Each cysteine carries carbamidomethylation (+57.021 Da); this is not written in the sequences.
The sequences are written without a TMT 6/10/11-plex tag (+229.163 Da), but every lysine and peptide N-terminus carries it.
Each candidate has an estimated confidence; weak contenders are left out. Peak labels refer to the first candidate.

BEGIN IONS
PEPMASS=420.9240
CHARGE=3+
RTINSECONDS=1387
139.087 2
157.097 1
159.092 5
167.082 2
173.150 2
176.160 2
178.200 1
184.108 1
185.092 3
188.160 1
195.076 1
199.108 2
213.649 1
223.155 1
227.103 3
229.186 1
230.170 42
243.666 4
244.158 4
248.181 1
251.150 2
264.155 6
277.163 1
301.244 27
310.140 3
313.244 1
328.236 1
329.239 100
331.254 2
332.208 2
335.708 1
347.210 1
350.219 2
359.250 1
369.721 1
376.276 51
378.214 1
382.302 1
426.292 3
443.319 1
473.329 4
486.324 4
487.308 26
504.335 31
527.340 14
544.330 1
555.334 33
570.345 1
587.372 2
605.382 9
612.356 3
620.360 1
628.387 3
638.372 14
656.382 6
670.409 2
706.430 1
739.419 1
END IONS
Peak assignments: 376.276 = y1; 504.335 = y2; 605.382 = y3; 706.430 = y4; 329.239 = b1; 426.292 = b2; 555.334 = b3; 656.382 = b4; 359.250 = y1-NH3; 486.324 = y2-H2O; 487.308 = y2-NH3; 244.158 = y2-NH3++; 587.372 = y3-H2O; 638.372 = b4-H2O; 739.419 = b5-H2O; 301.244 = a1; 527.340 = a3; 628.387 = a4; 199.108 = internal-PE-CO; 227.103 = internal-PE; 230.170 = cleaved tag
Sequence: VPETTQK [very high, 99%]
PTMs: only the fixed ones
Formula: C50[13C]8H99N11[15N]2O17
Cleavages seen: 6 of 6
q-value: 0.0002
Source protein: GTP:AMP phosphotransferase AK3, mitochondrial (Ak3, Q9WTP7)
Measured neutral mass: 1259.750 Da

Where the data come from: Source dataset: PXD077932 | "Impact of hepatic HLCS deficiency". The biological material was derived from Mus musculus. Experimental condition: run type: fraction series; material: liver; genotype: Hlcs floxed; time: 24 h fasted; tmt mix: eGFP-injected control and iCre-injected Hlcs liver knockout; fraction: 2. Enzyme used for proteolysis: trypsin. Instrument: Orbitrap Fusion Lumos, HCD.